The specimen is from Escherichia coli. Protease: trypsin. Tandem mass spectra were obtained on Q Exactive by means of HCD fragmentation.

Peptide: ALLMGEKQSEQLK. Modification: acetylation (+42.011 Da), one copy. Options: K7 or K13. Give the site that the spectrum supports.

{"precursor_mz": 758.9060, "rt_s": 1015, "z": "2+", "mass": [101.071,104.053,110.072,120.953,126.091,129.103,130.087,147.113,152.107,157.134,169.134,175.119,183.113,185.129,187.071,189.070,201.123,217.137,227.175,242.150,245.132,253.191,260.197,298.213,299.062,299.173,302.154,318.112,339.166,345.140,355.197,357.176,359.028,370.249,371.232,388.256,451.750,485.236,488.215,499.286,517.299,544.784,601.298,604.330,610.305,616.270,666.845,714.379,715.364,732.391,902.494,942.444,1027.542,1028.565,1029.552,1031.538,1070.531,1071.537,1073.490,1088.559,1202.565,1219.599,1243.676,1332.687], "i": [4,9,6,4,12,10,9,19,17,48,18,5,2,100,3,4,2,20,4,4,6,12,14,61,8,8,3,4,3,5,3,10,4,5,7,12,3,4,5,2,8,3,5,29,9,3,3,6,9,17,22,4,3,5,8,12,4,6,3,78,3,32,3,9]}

Putting the modification on K7 matches y1 at 147.113, y5 at 604.330 and y6 at 732.391; putting it on K13 does not. K7 carries the modification: ALLMGEK[Acetyl]QSEQLK.

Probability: 90%
Fragment annotation: 147.113: y1, 260.197: y2, 388.256: y3, 517.299: y4, 604.330: y5, 732.391: y6, 902.494: y7, 451.750: y7 2+, 1031.538: y8, 1088.559: y9, 544.784: y9 2+, 1219.599: y10, 610.305: y10 2+, 1332.687: y11, 666.845: y11 2+, 185.129: b2, 298.213: b3, 129.103: y1-H2O, 130.087: y1-NH3, 371.232: y3-NH3, 499.286: y4-H2O, 714.379: y6-H2O, 715.364: y6-NH3, 1071.537: y9-NH3, 1202.565: y10-NH3, 601.298: y10-H2O 2+, 157.134: a2, 187.071: internal GE, 189.070: internal MG, 217.137: internal LM-CO, 227.175: internal LL, 242.150: internal QL, 245.132: internal LM, 299.173: internal K[Acetyl]Q, 302.154: internal LMG, 318.112: internal MGE, 339.166: internal GEK[Acetyl]-H2O, 345.140: internal QSE, 357.176: internal GEK[Acetyl], 485.236: internal GEK[Acetyl]Q, 488.215: internal MGEK[Acetyl], 101.071: imm(Q), 104.053: imm(M), 126.091: imm(K(ac)-NH3)